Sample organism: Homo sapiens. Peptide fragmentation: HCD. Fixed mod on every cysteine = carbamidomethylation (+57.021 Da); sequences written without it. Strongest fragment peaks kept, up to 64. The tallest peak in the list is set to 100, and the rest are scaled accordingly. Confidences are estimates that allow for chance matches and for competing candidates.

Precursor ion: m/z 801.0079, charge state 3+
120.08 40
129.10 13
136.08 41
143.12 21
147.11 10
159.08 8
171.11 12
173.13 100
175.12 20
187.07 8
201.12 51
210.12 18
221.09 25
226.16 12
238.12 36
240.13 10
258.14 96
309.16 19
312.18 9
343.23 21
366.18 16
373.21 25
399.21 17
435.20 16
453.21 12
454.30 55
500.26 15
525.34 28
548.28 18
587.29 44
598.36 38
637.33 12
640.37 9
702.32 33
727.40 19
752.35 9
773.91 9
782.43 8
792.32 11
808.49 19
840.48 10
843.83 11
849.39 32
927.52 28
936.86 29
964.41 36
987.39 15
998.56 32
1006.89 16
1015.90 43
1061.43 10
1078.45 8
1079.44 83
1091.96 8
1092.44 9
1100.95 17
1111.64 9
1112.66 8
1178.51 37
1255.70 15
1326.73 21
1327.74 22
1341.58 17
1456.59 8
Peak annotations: y1 175.12; y2 312.18; y3 399.21; y4 500.26; y5 587.29; y6 702.32; y7 849.39; y8 964.41; y9 1079.44; y10 1178.51; y11 1341.58; y12 1456.59; y14++ 843.83; y16++ 936.86; y17++ 987.39; y18++ 1015.90; y20++ 1100.95; b2 201.12; b3 258.14; y9-H2O 1061.43; y18-H2O++ 1006.89; y20-NH3++ 1092.44; b3-H2O 240.13; a2 173.13; internal LG-CO 143.12; internal GT 159.08; internal LG 171.11; internal GE 187.07; imm F 120.08; imm Y 136.08
Assignment: SLGLGTGEDDDYVDDFN(deam)STSHR [99%]
Molecular formula: C99H145N27O43
Calculated monoisotopic mass: 2399.9990 Da
Mass error: +1.2 ppm
Matched intensity: 59%
Protein: Centrosomal protein 43 (CEP43, O95684)
Protein's organism: Homo sapiens
Neutral mass: 2400.002 Da